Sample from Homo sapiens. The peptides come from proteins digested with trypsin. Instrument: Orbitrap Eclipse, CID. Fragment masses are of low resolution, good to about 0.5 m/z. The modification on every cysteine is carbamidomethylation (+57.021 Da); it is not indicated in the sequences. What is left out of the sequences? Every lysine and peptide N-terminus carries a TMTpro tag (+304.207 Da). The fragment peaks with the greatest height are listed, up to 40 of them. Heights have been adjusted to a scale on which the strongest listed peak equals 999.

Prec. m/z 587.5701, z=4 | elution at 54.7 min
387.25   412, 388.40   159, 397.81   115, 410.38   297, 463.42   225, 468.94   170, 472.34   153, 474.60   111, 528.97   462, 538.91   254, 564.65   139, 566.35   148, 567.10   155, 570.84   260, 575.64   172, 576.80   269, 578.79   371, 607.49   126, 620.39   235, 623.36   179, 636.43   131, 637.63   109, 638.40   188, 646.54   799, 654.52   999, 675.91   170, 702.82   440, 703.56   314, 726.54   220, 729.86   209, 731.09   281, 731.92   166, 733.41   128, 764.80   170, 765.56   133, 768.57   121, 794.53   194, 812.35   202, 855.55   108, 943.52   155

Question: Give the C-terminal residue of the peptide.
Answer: It is arginine (R).

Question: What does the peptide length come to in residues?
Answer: The peptide is 15 residues long.

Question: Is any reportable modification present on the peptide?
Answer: No modification to report.

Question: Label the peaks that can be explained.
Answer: 646.54 [y8(2+)], 528.97 [b7(2+)], 702.82 [y9(2+)], 387.25 [y3], 410.38 [y4(2+)], 570.84 [y12(3+)], 538.91 [y6(2+)], 620.39 [b3-H2O], 812.35 [b5 or y11(2+)], 794.53 [b5-H2O], 638.40 [b3], 764.80 [b11(2+)], 943.52 [b6], 636.43 [b9(2+)], 768.57 [y10(2+)], 855.55 [y12(2+)]

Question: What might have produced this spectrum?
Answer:
#1 YGISSMIQSQEKPDR | almost certain, 99%

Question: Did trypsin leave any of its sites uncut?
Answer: None present.

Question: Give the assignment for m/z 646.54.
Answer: At m/z 646.54 the ion is y8(2+), which denotes the last 8 residues (QSQEKPDR), charge 2+.

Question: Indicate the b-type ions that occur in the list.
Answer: b3, b6, b7, b9 and b11.

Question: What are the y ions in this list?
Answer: y3, y4, y6, y8, y9, y10 and y12.